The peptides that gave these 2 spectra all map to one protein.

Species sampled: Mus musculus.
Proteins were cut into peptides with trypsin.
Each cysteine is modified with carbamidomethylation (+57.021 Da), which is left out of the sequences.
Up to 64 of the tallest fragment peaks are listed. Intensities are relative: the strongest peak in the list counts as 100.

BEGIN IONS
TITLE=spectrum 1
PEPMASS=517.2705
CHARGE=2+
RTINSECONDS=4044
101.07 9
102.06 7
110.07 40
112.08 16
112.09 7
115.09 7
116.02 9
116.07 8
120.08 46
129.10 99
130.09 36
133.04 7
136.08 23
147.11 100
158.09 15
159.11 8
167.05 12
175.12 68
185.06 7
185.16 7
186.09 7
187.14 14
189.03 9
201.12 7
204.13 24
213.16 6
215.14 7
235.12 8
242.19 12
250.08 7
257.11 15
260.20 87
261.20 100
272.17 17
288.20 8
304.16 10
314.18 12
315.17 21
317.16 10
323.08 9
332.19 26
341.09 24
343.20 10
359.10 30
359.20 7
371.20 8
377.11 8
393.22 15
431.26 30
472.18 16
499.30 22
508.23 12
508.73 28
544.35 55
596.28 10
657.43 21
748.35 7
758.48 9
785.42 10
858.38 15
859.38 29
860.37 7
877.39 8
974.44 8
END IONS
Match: [Formyl]-CSTILVQGK (85%)
Assignments:
ion	m/z
imm Q	101.07
y1-H2O	129.10
y1-NH3	130.09
imm C(cam)	133.04
y1	147.11
b1	189.03
y2	204.13
y3-H2O	314.18
y3-NH3	315.17
y3	332.19
b3-H2O	359.10
b3	377.11
y4	431.26
b4-H2O	472.18
y5	544.35
y6	657.43
y7	758.48

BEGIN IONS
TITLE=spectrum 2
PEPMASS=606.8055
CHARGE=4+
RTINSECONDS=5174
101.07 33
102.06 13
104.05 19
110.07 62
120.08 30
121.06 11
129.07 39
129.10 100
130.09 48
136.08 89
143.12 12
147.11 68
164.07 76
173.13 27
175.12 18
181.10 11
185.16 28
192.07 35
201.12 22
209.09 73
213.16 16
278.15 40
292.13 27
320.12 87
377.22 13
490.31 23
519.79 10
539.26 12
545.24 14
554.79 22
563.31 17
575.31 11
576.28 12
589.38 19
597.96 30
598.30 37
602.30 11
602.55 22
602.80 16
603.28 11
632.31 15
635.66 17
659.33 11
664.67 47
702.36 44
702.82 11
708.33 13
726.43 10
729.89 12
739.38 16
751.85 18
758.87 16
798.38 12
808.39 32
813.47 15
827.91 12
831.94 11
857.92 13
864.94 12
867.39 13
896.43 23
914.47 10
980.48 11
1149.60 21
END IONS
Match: [Formyl]-YQLSIHEREDSPQSHVLVMK (85%)
Assignments:
ion	m/z
imm Q	101.07
imm E	102.06
imm M	104.05
imm H	110.07
y1-H2O	129.10
y1-NH3	130.09
imm Y	136.08
y1	147.11
a1	164.07
internal LS-CO	173.13
internal VL-CO	185.16
b1	192.07
internal LS	201.12
internal VL	213.16
y2	278.15
a2	292.13
b2	320.12
y3	377.22
y4	490.31
y9²⁺	519.79
y10-NH3²⁺	554.79
y10²⁺	563.31
y5	589.38
y15³⁺	597.96
y15³⁺ M+1	598.30
precursor-H2O⁴⁺	602.30
precursor-NH3⁴⁺	602.55
precursor-NH3⁴⁺ M+1	602.80
y16³⁺	635.66
y17³⁺	664.67
y18³⁺	702.36
y6	726.43
y7	813.47
y14²⁺	827.91
y15²⁺	896.43

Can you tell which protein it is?
Sodium/potassium-transporting ATPase subunit alpha-2 (Atp1a2, Q6PIE5).

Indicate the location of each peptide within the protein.
YQLSIHEREDSPQSHVLVMK (486-505), CSTILVQGK (515-523).

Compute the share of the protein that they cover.
The peptides cover 29 of the 1020 residues, i.e. 3%.